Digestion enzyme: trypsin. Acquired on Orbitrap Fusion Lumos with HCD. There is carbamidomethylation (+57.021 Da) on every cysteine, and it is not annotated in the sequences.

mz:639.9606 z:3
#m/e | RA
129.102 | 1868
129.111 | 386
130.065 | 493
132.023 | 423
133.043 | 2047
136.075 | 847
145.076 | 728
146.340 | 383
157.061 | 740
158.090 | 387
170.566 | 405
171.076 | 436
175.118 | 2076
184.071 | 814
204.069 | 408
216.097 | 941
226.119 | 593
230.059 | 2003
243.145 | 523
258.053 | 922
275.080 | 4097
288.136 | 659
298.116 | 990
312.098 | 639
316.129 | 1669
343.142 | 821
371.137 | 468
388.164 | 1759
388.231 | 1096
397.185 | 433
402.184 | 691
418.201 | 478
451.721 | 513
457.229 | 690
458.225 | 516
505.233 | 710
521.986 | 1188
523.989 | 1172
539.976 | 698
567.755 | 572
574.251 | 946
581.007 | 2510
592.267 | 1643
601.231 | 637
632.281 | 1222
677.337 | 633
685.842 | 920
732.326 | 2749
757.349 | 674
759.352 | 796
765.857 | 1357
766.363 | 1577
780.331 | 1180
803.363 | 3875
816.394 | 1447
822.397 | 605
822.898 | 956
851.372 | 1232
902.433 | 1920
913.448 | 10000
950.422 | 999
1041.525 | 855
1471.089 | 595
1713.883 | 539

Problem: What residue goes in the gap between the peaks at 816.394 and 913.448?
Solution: Gap of 97.054 observed, consistent with residue mass 97.053 for proline (P).

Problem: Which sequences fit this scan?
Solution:
#1 CNICNTNKPGQNEGGVR: high, 99%

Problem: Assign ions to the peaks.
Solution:
m/z 913.448: y9
m/z 275.080: b2
m/z 175.118: y1
m/z 133.043: a1
m/z 388.164: b3
m/z 766.363: y14(2+) 13C
m/z 816.394: y8
m/z 765.857: y14(2+)
m/z 388.231: y4
m/z 822.898: y15(2+) 13C
m/z 258.053: b2-NH3
m/z 685.842: y13(2+)
m/z 457.229: y9(2+)
m/z 757.349: y14-NH3(2+)
m/z 822.397: y15(2+)
m/z 371.137: b3-NH3
m/z 397.185: int. PGQN
m/z 158.090: y1-NH3

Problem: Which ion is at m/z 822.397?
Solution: The signal at m/z 822.397 is annotated y15(2+): the last 15 residues (ICNTNKPGQNEGGVR), charge 2+.

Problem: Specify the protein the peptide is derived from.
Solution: Transcription initiation factor TFIID subunit 15 (TAF15, Q9AST1), residues 223 to 239 (not unique: other genes encoding it, 2).

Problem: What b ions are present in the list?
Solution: b2 and b3.

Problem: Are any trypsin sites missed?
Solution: Zero.